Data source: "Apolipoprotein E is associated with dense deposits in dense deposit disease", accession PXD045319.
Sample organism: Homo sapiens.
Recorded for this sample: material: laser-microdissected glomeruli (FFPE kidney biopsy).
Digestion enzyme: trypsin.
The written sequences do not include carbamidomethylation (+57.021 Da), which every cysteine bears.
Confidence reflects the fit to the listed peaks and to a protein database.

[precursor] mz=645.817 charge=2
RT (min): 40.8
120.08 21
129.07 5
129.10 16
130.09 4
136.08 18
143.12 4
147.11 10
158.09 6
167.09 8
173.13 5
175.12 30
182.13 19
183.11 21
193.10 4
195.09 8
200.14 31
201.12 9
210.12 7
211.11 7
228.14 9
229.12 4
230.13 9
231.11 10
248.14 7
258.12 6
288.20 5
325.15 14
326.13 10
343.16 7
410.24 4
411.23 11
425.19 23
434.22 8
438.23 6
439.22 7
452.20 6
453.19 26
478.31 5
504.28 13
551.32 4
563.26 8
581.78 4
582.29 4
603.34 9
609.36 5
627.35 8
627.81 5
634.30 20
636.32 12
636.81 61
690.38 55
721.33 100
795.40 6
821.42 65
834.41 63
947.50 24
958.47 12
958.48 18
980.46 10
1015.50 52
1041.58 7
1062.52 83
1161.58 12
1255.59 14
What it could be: {"QFGHMSVTVER": 0.99}
Backbone bonds with an ion: 8 of 10; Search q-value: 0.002; Organism: Homo sapiens; Observed mass: 1289.619 Da; Cleavage: one end was not made by the enzyme
Assigned peaks: y7 821.42, precursor-H2O++ 636.81, y6 690.38, y9 1015.50, y1 175.12, b4-NH3 453.19, imm(F) 120.08, y8 958.48, y4 504.28, y5 603.34, a2 248.14, b2-H2O 258.12, y1-NH3 158.09, b4-H2O 452.20, y10++ 581.78